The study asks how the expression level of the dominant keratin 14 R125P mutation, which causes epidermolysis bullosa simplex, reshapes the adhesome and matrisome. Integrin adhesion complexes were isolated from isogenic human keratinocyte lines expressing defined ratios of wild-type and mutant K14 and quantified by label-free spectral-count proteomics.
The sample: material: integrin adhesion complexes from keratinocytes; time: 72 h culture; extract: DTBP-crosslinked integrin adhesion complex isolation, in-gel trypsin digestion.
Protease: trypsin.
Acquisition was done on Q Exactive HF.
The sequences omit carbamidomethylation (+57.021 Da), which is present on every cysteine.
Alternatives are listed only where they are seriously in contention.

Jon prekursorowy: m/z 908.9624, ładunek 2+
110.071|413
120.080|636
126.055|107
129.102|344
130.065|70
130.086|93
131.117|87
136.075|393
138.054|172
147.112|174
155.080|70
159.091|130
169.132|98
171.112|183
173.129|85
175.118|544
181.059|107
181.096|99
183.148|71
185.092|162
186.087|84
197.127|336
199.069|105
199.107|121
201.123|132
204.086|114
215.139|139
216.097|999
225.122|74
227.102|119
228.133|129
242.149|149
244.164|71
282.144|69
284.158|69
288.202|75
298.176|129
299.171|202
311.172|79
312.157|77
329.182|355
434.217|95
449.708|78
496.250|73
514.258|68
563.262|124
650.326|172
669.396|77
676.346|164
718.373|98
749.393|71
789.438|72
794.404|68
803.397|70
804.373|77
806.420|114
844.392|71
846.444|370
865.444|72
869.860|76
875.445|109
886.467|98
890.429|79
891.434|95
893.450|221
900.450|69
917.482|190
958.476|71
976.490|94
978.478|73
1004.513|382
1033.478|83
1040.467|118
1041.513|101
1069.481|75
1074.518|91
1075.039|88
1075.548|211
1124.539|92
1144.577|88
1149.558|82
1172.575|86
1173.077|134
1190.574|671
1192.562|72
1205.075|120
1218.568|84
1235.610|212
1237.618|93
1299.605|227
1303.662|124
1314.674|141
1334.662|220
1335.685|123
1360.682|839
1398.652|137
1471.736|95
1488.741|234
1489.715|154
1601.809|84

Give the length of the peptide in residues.
The peptide is 17 residues long.

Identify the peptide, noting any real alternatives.
1. SQLQGLS(fo)ASAGLLEQMR: 90%

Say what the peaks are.
175.118 → y1 +R
434.217 → y3 +QM
563.262 → y4 +E
676.346 → y5 +L
846.444 → y7 +GL
917.482 → y8 +A
1004.513 → y9 +S
1075.548 → y10 +A
1190.574 → y11 +S(fo)
1303.662 → y12 +L
1360.682 → y13 +G
1488.741 → y14 +Q
1601.809 → y15 +L
865.444 → y16++ +Q
216.097 → b2 +SQ
329.182 → b3 +L
514.258 → b5 +QG
900.450 → b9
1172.575 → y11-H2O
1471.736 → y14-NH3
199.069 → b2-NH3
311.172 → b3-H2O
312.157 → b3-NH3
496.250 → b5-H2O
1124.539 → b12-NH3
1237.618 → b13-NH3
242.149 → int(AGL)
299.171 → int(LQG)

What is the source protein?
Laminin subunit alpha-3 (LAMA3, Q16787), residues 1845 to 1861.

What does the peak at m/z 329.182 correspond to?
For m/z 329.182, the assignment is b3: the first 3 residues (SQL), charge 1+.

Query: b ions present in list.
b2, b3, b5 and b9.

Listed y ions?
y1, y3, y4, y5, y7, y8, y9, y10, y11, y12, y13, y14, y15 and y16.